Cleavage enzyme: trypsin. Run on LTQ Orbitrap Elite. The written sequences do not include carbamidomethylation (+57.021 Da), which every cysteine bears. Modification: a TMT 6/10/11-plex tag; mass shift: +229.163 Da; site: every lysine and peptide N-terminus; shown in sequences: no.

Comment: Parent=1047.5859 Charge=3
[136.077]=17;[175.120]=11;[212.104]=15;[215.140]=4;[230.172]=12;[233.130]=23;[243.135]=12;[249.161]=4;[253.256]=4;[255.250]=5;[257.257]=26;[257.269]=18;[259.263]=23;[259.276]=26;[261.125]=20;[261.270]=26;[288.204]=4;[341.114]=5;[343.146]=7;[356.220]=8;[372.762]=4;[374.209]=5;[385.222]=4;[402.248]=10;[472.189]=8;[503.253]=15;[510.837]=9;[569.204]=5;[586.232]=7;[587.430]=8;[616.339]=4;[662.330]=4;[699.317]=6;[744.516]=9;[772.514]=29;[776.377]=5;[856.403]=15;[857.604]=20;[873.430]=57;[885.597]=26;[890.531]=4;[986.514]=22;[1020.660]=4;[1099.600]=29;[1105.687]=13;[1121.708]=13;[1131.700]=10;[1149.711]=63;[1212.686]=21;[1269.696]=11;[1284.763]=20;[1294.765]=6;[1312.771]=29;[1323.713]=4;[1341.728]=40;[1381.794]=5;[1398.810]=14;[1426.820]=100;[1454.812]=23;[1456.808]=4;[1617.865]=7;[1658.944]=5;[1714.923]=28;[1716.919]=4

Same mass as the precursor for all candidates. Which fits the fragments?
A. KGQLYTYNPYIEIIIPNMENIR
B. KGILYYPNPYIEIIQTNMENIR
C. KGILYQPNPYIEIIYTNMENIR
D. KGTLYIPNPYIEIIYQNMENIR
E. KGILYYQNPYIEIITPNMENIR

The answer is A. Matched b and y ions per candidate: 19 for A, 7 for B, 6 for C, 6 for D and 7 for E.

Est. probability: 99%
Peaks accounted for:
- y1, 175.120
- y2, 288.204
- y3, 402.248
- y5, 662.330
- y6, 776.377
- y7, 873.430
- y8, 986.514
- y9, 1099.600
- y10, 1212.686
- y11, 1341.728
- y12, 1454.812
- y13, 1617.865
- y14, 1714.923
- b1, 587.430
- b3, 772.514
- b4, 885.597
- b6, 1149.711
- b7, 1312.771
- b8, 1426.820
- y3-NH3, 385.222
- y7-NH3, 856.403
- y11-H2O, 1323.713
- b6-H2O, 1131.700
- b7-H2O, 1294.765
- a3, 744.516
- a4, 857.604
- a6, 1121.708
- internal NP, 212.104
- internal IE-CO, 215.140
- internal PY-CO, 233.130
- internal IE, 243.135
- internal PY, 261.125
- internal PNM, 343.146
- internal IEI, 356.220
- internal PYI, 374.209
- internal PNME, 472.189
- internal PYIE, 503.253
- internal PNMEN, 586.232
- internal PYIEI, 616.339
- internal PNMENI, 699.317
- imm(Y), 136.077
- intact tag, 230.172